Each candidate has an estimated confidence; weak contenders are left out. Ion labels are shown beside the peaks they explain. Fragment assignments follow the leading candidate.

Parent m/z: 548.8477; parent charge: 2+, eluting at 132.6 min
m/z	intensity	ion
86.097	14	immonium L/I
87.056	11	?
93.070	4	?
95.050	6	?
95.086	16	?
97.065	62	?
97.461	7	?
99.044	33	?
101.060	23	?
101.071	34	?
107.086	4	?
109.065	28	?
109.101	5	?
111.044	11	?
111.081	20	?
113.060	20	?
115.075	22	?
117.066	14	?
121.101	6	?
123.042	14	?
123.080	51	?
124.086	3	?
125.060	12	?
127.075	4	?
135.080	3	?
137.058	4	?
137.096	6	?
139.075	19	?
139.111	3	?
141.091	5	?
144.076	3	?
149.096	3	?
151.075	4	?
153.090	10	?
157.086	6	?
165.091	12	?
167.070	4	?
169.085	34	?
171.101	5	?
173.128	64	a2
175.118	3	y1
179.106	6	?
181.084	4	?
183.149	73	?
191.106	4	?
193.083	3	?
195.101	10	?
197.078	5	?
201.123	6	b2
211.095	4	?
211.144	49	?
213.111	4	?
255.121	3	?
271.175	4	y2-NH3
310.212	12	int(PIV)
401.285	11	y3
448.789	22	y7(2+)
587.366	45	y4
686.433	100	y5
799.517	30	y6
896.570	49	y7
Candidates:
1) SLPIVWIIR (secure)
Formula: C54H89N13O11 | Calculated monoisotopic mass: 1095.6805 Da | Bonds covered: 6 of 8 | Organism: Chlamydomonas reinhardtii | Precursor neutral mass: 1095.681 Da

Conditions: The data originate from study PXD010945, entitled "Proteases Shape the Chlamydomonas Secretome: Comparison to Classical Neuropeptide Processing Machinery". Sample organism: Chlamydomonas reinhardtii. Sample details: material: soluble secretome of mating gametes; extract: SDS-PAGE gel slice, tryptic digest. Protease used: trypsin. The instrument used was Orbitrap Fusion.